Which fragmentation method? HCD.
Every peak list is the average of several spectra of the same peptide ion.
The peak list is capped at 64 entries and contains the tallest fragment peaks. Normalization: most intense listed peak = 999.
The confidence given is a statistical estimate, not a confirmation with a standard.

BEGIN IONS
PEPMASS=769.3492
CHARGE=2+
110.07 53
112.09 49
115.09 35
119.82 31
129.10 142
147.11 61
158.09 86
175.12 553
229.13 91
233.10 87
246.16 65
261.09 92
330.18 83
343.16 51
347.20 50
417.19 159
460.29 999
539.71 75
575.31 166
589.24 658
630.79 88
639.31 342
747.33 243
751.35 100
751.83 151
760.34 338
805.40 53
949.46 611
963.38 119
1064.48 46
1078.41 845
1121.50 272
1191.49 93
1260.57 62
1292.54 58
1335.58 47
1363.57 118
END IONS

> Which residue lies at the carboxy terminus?
R, arginine.

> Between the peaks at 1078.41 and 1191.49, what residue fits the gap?
A difference of 113.08 is observed; it matches leucine or isoleucine (L/I), residue mass 113.08.

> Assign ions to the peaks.
- y1 +R, 175.12
- y2 +A, 246.16
- y3 +T, 347.20
- y4 +L, 460.29
- y5 +D, 575.31
- y7 +TE, 805.40
- y9 +GS, 949.46
- y10 +N[+0.9840], 1064.48
- y11 +G, 1121.50
- y12²⁺ +R, 639.31
- b2 +ME, 261.09
- b3 +R, 417.19
- b5 +GN[+0.9840], 589.24
- b9, 963.38
- b10 +D, 1078.41
- b10²⁺, 539.71
- b11 +L, 1191.49
- b12 +T, 1292.54
- b13 +A, 1363.57
- y1-NH3, 158.09
- y2-NH3, 229.13
- y3-NH3, 330.18
- y12-NH3, 1260.57
- y12-NH3²⁺, 630.79
- a2, 233.10
- a13, 1335.58
- precursor-H2O²⁺, 760.34
- imm. R-NH3, 112.09

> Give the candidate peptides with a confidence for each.
MERGN[+0.9840]GSTEDLTAR (confident, 99%)

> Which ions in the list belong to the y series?
y1, y2, y3, y4, y5, y7, y9, y10, y11 and y12.

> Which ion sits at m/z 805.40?
m/z 805.40 is identified as y7, representing the last 7 residues (TEDLTAR), charge 1+.